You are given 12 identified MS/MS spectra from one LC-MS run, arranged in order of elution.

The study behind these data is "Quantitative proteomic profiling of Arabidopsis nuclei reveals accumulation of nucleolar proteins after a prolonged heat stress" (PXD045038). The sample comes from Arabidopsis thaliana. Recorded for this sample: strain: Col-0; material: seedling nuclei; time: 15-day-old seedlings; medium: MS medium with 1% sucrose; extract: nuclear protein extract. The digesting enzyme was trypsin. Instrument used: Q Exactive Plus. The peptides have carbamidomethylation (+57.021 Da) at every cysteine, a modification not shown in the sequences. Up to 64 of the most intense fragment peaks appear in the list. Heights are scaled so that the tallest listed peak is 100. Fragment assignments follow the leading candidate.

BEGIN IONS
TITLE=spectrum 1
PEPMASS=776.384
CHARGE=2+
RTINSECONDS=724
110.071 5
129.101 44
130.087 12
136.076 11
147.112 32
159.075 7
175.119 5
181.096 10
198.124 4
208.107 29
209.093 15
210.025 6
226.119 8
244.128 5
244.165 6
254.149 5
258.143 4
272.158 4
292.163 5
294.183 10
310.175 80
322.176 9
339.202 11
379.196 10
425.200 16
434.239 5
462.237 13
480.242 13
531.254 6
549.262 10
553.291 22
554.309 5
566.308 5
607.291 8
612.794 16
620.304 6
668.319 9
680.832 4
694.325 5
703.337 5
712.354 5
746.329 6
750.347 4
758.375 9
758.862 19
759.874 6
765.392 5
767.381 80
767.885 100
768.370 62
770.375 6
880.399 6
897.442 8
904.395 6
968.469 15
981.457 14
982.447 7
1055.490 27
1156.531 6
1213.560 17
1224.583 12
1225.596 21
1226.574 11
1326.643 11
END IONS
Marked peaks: 129.101 [y1-H2O], 130.087 [y1-NH3], 136.076 [Imm-Y], 147.112 [y1], 159.075 [GT internal], 198.124 [a2], 208.107 [b2-H2O], 209.093 [b2-NH3], 226.119 [b2], 244.128 [DK internal], 254.149 [IGT-H2O internal], 272.158 [IGT internal], 292.163 [y2-H2O], 310.175 [y2], 322.176 [b3-NH3], 339.202 [b3], 379.196 [b4-NH3], 425.200 [y3], 480.242 [b5-NH3], 553.291 [y4], 607.291 [y11++], 612.794 [b12-H2O++], 668.319 [y5], 694.325 [b13-H2O++], 703.337 [b13++], 712.354 [y13++], 765.392 [b8-H2O], 767.381 [precursor-H2O++], 767.885 [precursor-NH3++], 880.399 [y7-NH3], 897.442 [y7], 968.469 [y8], 981.457 [b10-H2O], 982.447 [b10-NH3], 1055.490 [y9], 1156.531 [y10], 1213.560 [y11], 1224.583 [b12-H2O], 1326.643 [y12]
Proposed sequence: QPIGTSAQTDKDYK 0.99

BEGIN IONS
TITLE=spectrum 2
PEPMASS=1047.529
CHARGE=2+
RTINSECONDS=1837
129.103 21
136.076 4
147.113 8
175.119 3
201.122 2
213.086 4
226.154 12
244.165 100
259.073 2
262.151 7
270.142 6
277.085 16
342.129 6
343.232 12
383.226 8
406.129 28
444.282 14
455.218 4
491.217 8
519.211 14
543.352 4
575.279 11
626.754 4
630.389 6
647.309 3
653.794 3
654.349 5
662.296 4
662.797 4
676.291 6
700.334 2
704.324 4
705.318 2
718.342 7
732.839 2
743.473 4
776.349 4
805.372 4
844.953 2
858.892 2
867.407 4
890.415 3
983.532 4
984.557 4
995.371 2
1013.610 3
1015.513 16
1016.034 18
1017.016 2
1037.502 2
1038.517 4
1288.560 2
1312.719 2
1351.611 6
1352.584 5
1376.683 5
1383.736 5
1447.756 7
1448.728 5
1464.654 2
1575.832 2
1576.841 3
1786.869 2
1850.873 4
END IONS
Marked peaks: 129.103 [y1-H2O], 147.113 [y1], 201.122 [LS internal], 213.086 [b2-CH4SO], 226.154 [y2-H2O], 244.165 [y2], 259.073 [b2-H2O], 277.085 [b2], 342.129 [b3-CH4SO], 343.232 [y3], 406.129 [b3], 444.282 [y4], 491.217 [a4], 519.211 [b4], 543.352 [y5], 626.754 [b11++], 630.389 [y6], 647.309 [b5], 654.349 [b6-CH4SO], 676.291 [b12++], 700.334 [b6-H2O], 718.342 [b6], 732.839 [b13++], 743.473 [y7], 776.349 [b14++], 805.372 [b7], 844.953 [y16++], 867.407 [b16-H2O++], 1013.610 [y10], 1038.517 [precursor-H2O++], 1351.611 [b12], 1376.683 [y13], 1447.756 [y14], 1464.654 [b13], 1575.832 [y15], 1576.841 [y15 iso1], 1850.873 [b17]
Proposed sequence: M[+15.9949]EEIKASM[+15.9949]ENGVLSVTVPK 0.99

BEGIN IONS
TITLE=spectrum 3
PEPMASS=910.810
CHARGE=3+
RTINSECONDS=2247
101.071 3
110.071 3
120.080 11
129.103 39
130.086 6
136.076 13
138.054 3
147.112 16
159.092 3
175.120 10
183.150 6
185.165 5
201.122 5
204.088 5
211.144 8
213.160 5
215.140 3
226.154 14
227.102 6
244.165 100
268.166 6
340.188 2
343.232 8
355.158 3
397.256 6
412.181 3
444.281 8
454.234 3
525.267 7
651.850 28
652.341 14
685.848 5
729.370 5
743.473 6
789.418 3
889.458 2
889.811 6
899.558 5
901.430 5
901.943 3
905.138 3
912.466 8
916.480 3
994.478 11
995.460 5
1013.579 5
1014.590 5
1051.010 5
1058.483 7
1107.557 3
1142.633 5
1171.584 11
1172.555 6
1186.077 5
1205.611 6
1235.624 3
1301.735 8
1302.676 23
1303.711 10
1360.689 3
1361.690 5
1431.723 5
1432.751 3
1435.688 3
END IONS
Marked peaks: 129.103 [y1-H2O], 130.086 [y1-NH3], 147.112 [y1], 183.150 [a2], 185.165 [VL-CO internal], 201.122 [LS internal], 211.144 [b2], 213.160 [VL internal], 226.154 [y2-H2O], 227.102 [PE internal], 244.165 [y2], 340.188 [b3], 343.232 [y3], 412.181 [PENA internal], 444.281 [y4], 454.234 [b4], 525.267 [b5], 685.848 [b12++], 729.370 [b13++], 743.473 [y7], 899.558 [y9], 905.138 [precursor-NH3+++], 994.478 [b18++], 1013.579 [y10], 1014.590 [y10 iso1], 1051.010 [b19++], 1058.483 [b9], 1142.633 [y11], 1171.584 [b10], 1186.077 [b22-NH3++], 1235.624 [b23-NH3++], 1360.689 [y13]
Proposed sequence: LPENAKM[+15.9949]EEIKASMENGVLSVTVPK 0.99

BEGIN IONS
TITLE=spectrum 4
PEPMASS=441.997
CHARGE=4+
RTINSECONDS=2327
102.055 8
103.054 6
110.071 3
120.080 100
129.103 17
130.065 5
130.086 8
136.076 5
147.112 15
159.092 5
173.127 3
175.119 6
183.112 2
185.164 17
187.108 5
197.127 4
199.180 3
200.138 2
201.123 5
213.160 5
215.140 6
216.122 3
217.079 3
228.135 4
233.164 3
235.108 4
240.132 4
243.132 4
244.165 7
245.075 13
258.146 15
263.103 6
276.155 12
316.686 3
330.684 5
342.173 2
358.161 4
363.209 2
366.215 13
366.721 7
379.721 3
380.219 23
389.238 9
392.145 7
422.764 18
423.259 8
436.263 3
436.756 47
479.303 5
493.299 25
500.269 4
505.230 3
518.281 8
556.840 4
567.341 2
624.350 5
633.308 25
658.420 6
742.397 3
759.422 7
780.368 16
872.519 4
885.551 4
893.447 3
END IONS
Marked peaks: 102.055 [Imm-E], 120.080 [Imm-F], 129.103 [y1-H2O], 130.086 [y1-NH3], 136.076 [Imm-Y], 147.112 [y1], 185.164 [VI-CO internal], 187.108 [SV internal], 213.160 [VI internal], 215.140 [EI-CO internal], 235.108 [FD-CO internal], 243.132 [EI internal], 245.075 [DE internal], 258.146 [y2-H2O], 263.103 [FD internal], 276.155 [y2], 330.684 [b5++], 358.161 [DEI internal], 380.219 [b6++], 389.238 [y3], 392.145 [FDE internal], 436.756 [b7++], 493.299 [b8++], 500.269 [y4-H2O], 505.230 [LFDE internal], 518.281 [y4], 624.350 [b10++], 633.308 [y5], 742.397 [b6-NH3], 759.422 [b6], 780.368 [y6], 872.519 [b7], 893.447 [y7]
Proposed sequence: RRPYSVILFDEIEK 0.99

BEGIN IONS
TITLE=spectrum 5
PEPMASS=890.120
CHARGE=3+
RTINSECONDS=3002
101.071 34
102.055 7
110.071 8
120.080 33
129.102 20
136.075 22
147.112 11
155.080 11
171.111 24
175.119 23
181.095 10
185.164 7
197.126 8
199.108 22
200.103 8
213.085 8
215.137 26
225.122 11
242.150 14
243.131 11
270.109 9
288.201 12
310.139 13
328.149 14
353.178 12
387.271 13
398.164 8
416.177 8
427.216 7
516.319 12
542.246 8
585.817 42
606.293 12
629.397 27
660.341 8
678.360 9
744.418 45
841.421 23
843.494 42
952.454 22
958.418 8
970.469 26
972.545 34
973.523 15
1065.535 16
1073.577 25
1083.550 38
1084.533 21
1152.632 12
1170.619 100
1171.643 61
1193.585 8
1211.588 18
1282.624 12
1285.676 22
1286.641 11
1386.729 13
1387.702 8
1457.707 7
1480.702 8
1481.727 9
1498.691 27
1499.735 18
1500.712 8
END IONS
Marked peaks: 101.071 [Imm-Q], 102.055 [a1], 110.071 [Imm-H], 136.075 [Imm-Y], 171.111 [GI internal], 175.119 [y1], 181.095 [PT-H2O internal], 199.108 [PT internal], 200.103 [QA internal], 213.085 [DP internal], 215.137 [a2], 225.122 [b2-H2O], 242.150 [LQ internal], 243.131 [b2], 288.201 [y2], 310.139 [PTE-H2O internal], 328.149 [PTE internal], 353.178 [b3-H2O], 387.271 [y3], 416.177 [QATD internal], 427.216 [PTEV internal], 516.319 [y4], 542.246 [PTEVD internal], 585.817 [y10++], 629.397 [y5], 660.341 [b6-H2O], 678.360 [b6], 744.418 [y6], 841.421 [b7], 843.494 [y7], 952.454 [b8-H2O], 970.469 [b8], 972.545 [y8], 1065.535 [b9-H2O], 1073.577 [y9], 1083.550 [b9], 1152.632 [y10-H2O], 1170.619 [y10], 1193.585 [b10-H2O], 1211.588 [b10], 1282.624 [b11], 1285.676 [y11], 1386.729 [y12], 1480.702 [b13-H2O], 1498.691 [b13]
Proposed sequence: ELQGIHYEIQATDPTEVDLEVLR 0.99

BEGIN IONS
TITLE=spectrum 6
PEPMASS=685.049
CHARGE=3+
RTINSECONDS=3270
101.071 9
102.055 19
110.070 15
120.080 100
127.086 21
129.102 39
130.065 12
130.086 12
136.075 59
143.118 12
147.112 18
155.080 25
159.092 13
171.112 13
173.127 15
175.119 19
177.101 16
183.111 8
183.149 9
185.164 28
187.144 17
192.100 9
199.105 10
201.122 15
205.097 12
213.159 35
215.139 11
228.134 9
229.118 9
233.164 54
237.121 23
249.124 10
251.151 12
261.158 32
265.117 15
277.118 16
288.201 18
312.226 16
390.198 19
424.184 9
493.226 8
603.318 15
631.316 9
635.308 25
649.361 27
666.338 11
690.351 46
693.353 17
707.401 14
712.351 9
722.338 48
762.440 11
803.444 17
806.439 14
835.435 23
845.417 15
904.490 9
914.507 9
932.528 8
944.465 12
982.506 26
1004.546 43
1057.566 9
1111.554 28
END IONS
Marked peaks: 102.055 [Imm-E], 110.070 [Imm-H], 120.080 [Imm-F], 129.102 [y1-H2O], 130.065 [y2-NH3++], 130.086 [y1-NH3], 147.112 [y1], 251.151 [b2], 649.361 [b6], 693.353 [y6], 762.440 [b7], 806.439 [y7], 932.528 [b9-H2O], 1004.546 [y9]
Proposed sequence: LHIGEVLSTVPTIGFNVEK 0.90

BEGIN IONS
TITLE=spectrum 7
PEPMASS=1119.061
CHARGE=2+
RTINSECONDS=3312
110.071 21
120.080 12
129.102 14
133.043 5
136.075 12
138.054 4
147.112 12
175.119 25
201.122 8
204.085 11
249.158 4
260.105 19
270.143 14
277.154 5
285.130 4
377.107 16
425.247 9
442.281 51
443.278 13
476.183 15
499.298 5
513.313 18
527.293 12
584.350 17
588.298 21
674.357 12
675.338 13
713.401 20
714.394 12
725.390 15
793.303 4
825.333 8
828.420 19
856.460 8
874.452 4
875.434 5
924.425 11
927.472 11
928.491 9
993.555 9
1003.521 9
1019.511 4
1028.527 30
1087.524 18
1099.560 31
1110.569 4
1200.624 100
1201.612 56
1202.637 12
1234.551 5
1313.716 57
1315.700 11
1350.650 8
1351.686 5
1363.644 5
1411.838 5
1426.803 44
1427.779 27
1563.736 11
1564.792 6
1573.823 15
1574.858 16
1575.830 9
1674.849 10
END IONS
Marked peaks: 120.080 [Imm-F], 133.043 [Imm-C(cam)], 175.119 [y1], 201.122 [TV internal], 260.105 [b2], 425.247 [y4-NH3], 442.281 [y4], 476.183 [b4], 513.313 [y5], 584.350 [y6], 713.401 [y7], 828.420 [y8], 924.425 [b8], 927.472 [y9], 1028.527 [y10], 1099.560 [y11], 1200.624 [y12], 1313.716 [y13], 1426.803 [y14]
Proposed sequence: VCTDSTFLITATVDEAAPGLR 0.99

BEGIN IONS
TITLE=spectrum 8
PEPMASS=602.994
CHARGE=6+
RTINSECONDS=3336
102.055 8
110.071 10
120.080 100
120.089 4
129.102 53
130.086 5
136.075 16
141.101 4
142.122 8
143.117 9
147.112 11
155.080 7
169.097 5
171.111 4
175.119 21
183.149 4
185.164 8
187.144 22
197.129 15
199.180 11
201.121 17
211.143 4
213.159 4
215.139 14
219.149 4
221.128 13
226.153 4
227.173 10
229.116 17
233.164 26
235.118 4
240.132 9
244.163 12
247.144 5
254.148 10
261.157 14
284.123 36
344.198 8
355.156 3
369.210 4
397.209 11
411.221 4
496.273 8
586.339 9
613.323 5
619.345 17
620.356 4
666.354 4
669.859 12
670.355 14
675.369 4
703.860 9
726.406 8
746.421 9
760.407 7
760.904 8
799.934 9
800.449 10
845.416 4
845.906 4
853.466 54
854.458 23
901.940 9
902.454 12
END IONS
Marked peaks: 102.055 [Imm-E], 110.071 [Imm-H], 120.080 [Imm-F], 141.101 [PA-CO internal], 155.080 [PG internal], 169.097 [PA internal], 175.119 [y1], 183.149 [IP-CO internal], 185.164 [VI-CO internal], 187.144 [a2], 197.129 [b2-H2O], 201.121 [DL-CO internal], 211.143 [IP internal], 213.159 [VI internal], 215.139 [b2], 219.149 [VF-CO internal], 226.153 [KP internal], 229.116 [DL internal], 233.164 [FI-CO internal], 235.118 [HP internal], 247.144 [VF internal], 254.148 [PGV internal], 261.157 [FI internal], 284.123 [PAD internal], 344.198 [b3-H2O], 397.209 [IPAD internal], 496.273 [PADLV internal], 613.323 [y10++], 619.345 [y5], 666.354 [y17+++], 669.859 [y11++], 670.355 [y11++ iso1], 703.860 [b13++], 726.406 [y12++], 760.407 [b14++], 760.904 [b14++ iso1], 799.934 [y13++], 853.466 [y7], 901.940 [b17++]
Proposed sequence: ITFPEKGNEHPGVIPADLVFIIDEKPHPVFTR 0.90

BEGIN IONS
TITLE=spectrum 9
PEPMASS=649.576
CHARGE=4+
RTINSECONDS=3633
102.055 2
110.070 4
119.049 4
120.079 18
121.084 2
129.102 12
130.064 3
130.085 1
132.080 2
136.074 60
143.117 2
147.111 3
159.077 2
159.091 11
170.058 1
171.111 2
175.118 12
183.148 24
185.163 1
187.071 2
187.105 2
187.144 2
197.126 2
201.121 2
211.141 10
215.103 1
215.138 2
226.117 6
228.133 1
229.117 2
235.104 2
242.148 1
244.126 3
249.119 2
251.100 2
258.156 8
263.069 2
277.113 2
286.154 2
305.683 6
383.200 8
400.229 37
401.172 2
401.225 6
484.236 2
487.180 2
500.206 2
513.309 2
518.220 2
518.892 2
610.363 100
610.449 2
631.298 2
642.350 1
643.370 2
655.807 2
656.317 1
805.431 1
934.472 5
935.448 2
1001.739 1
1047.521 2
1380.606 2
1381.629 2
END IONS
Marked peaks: 102.055 [Imm-E], 136.074 [Imm-Y], 143.117 [AV-CO internal], 159.091 [Imm-W], 171.111 [AV internal], 175.118 [y1], 183.148 [IP-CO internal], 187.071 [DA internal], 187.105 [VD-CO internal], 211.141 [IP internal], 215.103 [VD internal], 226.117 [PQ internal], 244.126 [DK internal], 258.156 [a2], 263.069 [M[+15.9949]D internal], 286.154 [b2], 305.683 [y5++], 383.200 [y3-NH3], 400.229 [y3], 401.172 [b3], 513.309 [y4], 610.363 [y5], 642.350 [b5], 805.431 [b6], 934.472 [b7]
Proposed sequence: WVDKIYELM[+15.9949]DAVDDYIPIPQR 0.90

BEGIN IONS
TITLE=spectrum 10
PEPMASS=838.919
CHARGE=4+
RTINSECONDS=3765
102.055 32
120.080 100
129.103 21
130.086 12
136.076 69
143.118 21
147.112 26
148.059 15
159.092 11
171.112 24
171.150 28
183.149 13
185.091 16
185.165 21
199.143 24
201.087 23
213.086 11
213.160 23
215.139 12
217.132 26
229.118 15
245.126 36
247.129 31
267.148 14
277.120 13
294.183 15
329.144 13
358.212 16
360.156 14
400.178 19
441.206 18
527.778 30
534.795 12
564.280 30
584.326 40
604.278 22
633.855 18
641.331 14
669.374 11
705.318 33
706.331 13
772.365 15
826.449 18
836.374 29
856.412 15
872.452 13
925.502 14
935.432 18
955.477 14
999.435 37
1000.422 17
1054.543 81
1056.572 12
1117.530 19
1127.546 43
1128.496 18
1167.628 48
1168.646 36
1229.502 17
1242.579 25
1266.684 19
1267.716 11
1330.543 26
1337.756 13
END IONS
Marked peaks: 102.055 [Imm-E], 120.080 [Imm-F], 129.103 [y1-H2O], 130.086 [y1-NH3], 136.076 [Imm-Y], 143.118 [VA-CO internal], 147.112 [y1], 171.112 [VA internal], 171.150 [a2], 185.091 [DP-CO internal], 185.165 [VL-CO internal], 199.143 [b2], 213.086 [DP internal], 213.160 [VL internal], 215.139 [IT internal], 217.132 [PF-CO internal], 229.118 [VE internal], 245.126 [PF internal], 294.183 [y2], 329.144 [VND internal], 358.212 [PFI internal], 360.156 [DPF internal], 400.178 [AVND internal], 527.778 [b9++], 584.326 [b10++], 604.278 [y4], 633.855 [b11++], 641.331 [y5-CH4SO], 669.374 [b12++], 705.318 [y5], 772.365 [y6-CH4SO], 826.449 [b7], 836.374 [y6], 925.502 [b8], 935.432 [y7-CH4SO], 999.435 [y7], 1054.543 [b9], 1128.496 [y8], 1167.628 [b10], 1229.502 [y9], 1266.684 [b11], 1330.543 [y10], 1337.756 [b12]
Proposed sequence: VVLQRDDVELVAVNDPFITTEYMTYM[+15.9949]FK 0.98

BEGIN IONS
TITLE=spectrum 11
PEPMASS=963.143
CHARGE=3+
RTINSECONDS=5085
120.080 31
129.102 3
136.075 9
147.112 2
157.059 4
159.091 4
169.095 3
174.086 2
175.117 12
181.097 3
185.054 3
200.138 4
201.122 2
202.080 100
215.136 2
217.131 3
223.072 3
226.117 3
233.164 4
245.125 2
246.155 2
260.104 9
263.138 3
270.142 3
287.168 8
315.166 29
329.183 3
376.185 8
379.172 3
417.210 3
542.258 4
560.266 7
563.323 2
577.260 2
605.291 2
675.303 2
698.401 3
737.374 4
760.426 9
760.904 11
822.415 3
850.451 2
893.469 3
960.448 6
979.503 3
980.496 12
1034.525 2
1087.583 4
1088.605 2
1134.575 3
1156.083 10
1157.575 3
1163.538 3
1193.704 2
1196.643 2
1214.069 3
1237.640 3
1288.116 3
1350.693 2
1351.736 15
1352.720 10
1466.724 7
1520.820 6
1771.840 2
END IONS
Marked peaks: 120.080 [Imm-F], 159.091 [Imm-W], 174.086 [a2], 175.117 [y1], 185.054 [b2-NH3], 201.122 [SL internal], 202.080 [b2], 215.136 [LT internal], 245.125 [y2-NH3], 287.168 [a3], 315.166 [b3], 376.185 [IFD internal], 560.266 [PFSLD internal], 577.260 [b5], 737.374 [y7], 850.451 [y8], 979.503 [y9], 1156.083 [y20++], 1237.640 [y11-NH3], 1351.736 [y12], 1466.724 [y13]
Proposed sequence: SNIFDPFSLDVWDPFKELTSSSLSR 0.90

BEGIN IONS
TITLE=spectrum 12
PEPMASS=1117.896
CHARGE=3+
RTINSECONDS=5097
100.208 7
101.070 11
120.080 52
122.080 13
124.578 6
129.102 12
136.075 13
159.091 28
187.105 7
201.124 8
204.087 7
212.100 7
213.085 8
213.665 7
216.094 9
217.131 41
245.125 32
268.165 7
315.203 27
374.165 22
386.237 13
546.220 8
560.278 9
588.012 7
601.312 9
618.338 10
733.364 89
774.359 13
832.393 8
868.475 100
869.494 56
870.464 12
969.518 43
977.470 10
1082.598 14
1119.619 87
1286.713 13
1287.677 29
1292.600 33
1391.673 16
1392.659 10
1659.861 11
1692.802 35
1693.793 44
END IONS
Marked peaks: 120.080 [Imm-F], 129.102 [y1-H2O], 159.091 [Imm-W], 201.124 [y2-NH3], 213.085 [DP internal], 217.131 [PF-CO internal], 245.125 [PF internal], 268.165 [PGL internal], 315.203 [y3], 386.237 [y4], 601.312 [b5-NH3], 618.338 [b5], 733.364 [b6], 868.475 [y9], 969.518 [y10], 977.470 [b8], 1082.598 [y11], 1286.713 [y13], 1292.600 [b11], 1391.673 [b12], 1659.861 [y16], 1692.802 [b14], 1693.793 [b14 iso1]
Proposed sequence: RTNVFDPFSLDVWDPFEGFLTPGLTNAPAK 0.90